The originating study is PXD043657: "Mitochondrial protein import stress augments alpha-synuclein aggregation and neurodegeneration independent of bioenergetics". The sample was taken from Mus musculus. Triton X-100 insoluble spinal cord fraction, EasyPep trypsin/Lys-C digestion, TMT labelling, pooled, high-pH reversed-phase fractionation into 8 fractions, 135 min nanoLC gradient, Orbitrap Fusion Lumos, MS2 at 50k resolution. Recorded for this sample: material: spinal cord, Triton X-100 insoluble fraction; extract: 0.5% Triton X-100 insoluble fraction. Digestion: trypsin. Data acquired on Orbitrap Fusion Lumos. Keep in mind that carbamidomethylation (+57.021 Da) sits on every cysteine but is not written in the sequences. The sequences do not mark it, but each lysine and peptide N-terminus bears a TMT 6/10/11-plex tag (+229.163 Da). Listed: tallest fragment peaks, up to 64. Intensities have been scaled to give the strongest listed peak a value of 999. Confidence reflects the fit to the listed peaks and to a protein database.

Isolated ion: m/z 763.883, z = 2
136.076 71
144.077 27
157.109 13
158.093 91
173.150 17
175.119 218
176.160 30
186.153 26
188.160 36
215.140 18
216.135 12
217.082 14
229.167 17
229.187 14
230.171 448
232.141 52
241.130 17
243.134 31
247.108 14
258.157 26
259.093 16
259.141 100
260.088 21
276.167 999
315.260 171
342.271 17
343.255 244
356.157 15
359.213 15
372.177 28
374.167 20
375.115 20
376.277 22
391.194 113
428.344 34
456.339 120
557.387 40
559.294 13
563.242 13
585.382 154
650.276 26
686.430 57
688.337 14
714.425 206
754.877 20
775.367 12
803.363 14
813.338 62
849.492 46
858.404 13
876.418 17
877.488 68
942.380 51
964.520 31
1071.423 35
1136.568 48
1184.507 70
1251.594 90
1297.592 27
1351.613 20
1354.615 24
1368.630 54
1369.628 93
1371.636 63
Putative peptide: LLEEYSGDDTR (0.99)
Modified residues: only the fixed ones
Chemical formula: C62[13C]4H104N15[15N]O25
Matched intensity: 85%
Cleavages seen: 9 of 10
Observed mass: 1525.751 Da
Residues whose order the peaks leave open: G7-D8
Ion assignments:
Y immonium	136.076
y1-H2O+	157.109
y1-NH3+	158.093
y1+	175.119
internal LE-CO	215.140
internal DT	217.082
tag ion	230.171
internal LE	243.134
y2-H2O+	258.157
internal EE	259.093
y2-NH3+	259.141
internal SGD	260.088
y2+	276.167
a1+	315.260
b1+	343.255
internal LEE	372.177
y3-NH3+	374.167
internal SGDD	375.115
y3+	391.194
a2+	428.344
b2+	456.339
a3+	557.387
y5+	563.242
b3+	585.382
y6+	650.276
a4+	686.430
b4+	714.425
prec-H2O++	754.877
y7+	813.338
a5+	849.492
b5+	877.488
y8+	942.380
b6+	964.520
y9+	1071.423
b8+	1136.568
y10+	1184.507
b9+	1251.594
Another precursor seems to contribute: EEAESTLQSFR [z=2] - b3+ 559.294, b4+ 688.337, b5+ 775.367, b6+ 876.418